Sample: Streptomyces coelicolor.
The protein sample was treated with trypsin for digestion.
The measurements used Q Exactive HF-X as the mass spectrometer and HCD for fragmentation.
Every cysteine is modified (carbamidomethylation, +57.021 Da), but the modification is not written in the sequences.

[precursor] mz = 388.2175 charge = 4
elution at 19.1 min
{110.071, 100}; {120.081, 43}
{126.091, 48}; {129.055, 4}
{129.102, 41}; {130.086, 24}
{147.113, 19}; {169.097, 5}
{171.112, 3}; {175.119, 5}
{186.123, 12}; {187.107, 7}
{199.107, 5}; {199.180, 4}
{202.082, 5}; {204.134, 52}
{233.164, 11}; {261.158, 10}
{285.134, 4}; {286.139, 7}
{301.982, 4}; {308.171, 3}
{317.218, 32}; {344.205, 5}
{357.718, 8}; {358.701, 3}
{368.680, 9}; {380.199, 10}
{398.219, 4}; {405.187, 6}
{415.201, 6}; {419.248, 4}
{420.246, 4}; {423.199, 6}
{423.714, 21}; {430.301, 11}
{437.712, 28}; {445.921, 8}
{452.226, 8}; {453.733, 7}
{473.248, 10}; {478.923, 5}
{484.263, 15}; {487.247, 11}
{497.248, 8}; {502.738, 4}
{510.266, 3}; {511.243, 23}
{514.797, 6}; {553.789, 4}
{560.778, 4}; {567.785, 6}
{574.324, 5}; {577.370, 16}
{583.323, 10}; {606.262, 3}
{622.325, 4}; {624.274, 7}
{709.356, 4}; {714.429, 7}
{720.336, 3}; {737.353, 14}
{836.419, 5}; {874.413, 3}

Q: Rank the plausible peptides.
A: VDK[Acetyl]HSNLHFIIGK
ID confidence: 0.98
Runners-up: n/a

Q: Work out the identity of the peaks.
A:
immonium H: 110.07
immonium F: 120.08
immonium K(ac)-NH3: 126.09
y(1)-H2O: 129.10
y(1)-NH3: 130.09
y(1): 147.11
internal IG: 171.11
y(2)-H2O: 186.12
a(2): 187.11
internal SN: 202.08
y(2): 204.13
internal FI-CO: 233.16
internal FI: 261.16
internal HF: 285.13
internal DK[Acetyl]: 286.14
internal K[Acetyl]H: 308.17
y(3): 317.22
y(6)^2+: 357.72
internal LHF: 398.22
internal DK[Acetyl]H: 423.20
y(4): 430.30
y(11)^3+: 445.92
internal HSNL: 452.23
y(12)^3+: 484.26
b(8)^2+: 487.25
y(9)^2+: 514.80
b(9)^2+: 560.78
y(10)-H2O^2+: 574.32
y(5): 577.37
y(10)^2+: 583.32
y(6): 714.43
b(7): 836.42

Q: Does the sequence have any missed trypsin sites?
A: No missed sites.